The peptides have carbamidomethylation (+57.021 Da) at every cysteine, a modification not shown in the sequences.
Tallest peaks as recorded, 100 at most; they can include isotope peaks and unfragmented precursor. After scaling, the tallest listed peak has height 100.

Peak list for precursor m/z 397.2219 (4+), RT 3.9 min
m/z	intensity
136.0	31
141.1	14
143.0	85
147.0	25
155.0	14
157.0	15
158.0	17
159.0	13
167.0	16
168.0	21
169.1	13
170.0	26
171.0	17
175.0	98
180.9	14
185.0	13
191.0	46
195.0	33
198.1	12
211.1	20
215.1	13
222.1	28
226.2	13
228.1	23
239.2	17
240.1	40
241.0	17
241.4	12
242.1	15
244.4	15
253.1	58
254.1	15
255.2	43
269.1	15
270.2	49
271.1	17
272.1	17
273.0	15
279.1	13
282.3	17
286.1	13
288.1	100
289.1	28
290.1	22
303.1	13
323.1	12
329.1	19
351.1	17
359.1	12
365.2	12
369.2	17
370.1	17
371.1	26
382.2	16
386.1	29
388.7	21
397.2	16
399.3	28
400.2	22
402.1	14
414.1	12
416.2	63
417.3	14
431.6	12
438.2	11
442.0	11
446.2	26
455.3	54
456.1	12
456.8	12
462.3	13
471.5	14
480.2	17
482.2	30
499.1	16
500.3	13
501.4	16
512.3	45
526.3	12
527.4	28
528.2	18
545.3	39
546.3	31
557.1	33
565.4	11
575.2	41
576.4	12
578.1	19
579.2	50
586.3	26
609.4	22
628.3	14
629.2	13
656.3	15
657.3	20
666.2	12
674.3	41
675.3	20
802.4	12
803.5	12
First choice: LREQEQKEEKLR - 99%
Modified residues: none
Molecular formula: C66H116N22O23
Calculated monoisotopic mass: 1584.8584 Da
Precursor error: +0.1 ppm
Intensity explained: 25%
Bond coverage: 8 of 11
Protein match: A-kinase anchor protein 17A (AKAP17A, Q02040)
Organism: Homo sapiens
Precursor neutral mass: 1584.858 Da
Peak identities: y1-NH3 (158.0); y1 (175.0); b2-NH3 (253.1); b2 (270.2); y2 (288.1); b3-NH3 (382.2); y3 (416.2); y3 iso1 (417.3); b7++ or y7-H2O++ (456.8); y4 (545.3); b5 (656.3); y5-NH3 (657.3); y5 (674.3); y5 iso1 (675.3); y6 (802.4)

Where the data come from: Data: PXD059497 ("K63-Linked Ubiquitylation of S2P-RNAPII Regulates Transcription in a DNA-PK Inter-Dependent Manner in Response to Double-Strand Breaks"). The sample material stems from Homo sapiens. Sample details: strain: U2OS; material: cell lysate immunoprecipitate; treatment: neocarzinostatin; time: 2 h; antibody: control IgG; extract: immunoprecipitation, on-bead digestion. Digestion was done with trypsin. For these measurements the instrument was Orbitrap Fusion Lumos and fragmentation was done by HCD. Low-resolution MS/MS; allow 0.5 m/z on fragment masses.